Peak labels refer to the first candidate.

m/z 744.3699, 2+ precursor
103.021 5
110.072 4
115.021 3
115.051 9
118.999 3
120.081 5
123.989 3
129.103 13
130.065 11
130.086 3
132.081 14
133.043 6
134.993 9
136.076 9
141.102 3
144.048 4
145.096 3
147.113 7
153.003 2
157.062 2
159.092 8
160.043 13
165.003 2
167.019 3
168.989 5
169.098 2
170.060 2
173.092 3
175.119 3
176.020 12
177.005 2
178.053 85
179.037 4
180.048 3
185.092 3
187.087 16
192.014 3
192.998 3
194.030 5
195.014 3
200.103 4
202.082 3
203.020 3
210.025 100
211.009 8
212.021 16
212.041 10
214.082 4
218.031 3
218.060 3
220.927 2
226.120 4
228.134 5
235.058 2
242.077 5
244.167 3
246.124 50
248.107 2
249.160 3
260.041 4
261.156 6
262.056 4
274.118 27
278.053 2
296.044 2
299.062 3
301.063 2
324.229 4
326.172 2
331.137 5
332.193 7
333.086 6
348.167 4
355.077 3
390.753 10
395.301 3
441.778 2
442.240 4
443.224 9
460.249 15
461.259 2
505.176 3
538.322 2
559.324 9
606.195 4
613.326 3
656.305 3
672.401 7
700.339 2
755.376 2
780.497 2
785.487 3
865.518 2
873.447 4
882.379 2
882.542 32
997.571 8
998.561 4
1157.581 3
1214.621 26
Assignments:
- y1 +K, 147.11
- y2 +N, 261.16
- y3 +A, 332.19
- y4 +Q, 460.25
- y5 +V, 559.32
- y6 +L, 672.40
- y7 +L, 785.49
- y8 +P, 882.54
- y8 2+, 441.78
- y9 +D, 997.57
- y10 +C(+57.02), 1157.58
- y11 +G, 1214.62
- b2 +SW, 274.12
- b3 +G, 331.14
- b5 +C(+57.02)D, 606.20
- y1-H2O, 129.10
- y1-NH3, 130.09
- y4-H2O, 442.24
- y4-NH3, 443.22
- y8-NH3, 865.52
- a2, 246.12
- internal-PLL, 324.23
- internal-DPL, 326.17
- internal-GC(+57.02)D, 333.09
- immonium C(cam), 133.04
- immonium W, 159.09
Suggested sequence: SWGC(+57.02)DPLLVQANK
Reliability: 0.99
Theoretical neutral mass: 1486.7238 Da
Precursor mass error: +0.9 ppm
Matched intensity: 34%
Observed mass: 1486.725 Da

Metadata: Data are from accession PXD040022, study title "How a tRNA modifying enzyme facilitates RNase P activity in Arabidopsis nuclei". Taxon: Nicotiana benthamiana. Sample conditions: material: leaves; extract: immunoprecipitation. Digestion protease: trypsin. Data acquired on Q Exactive.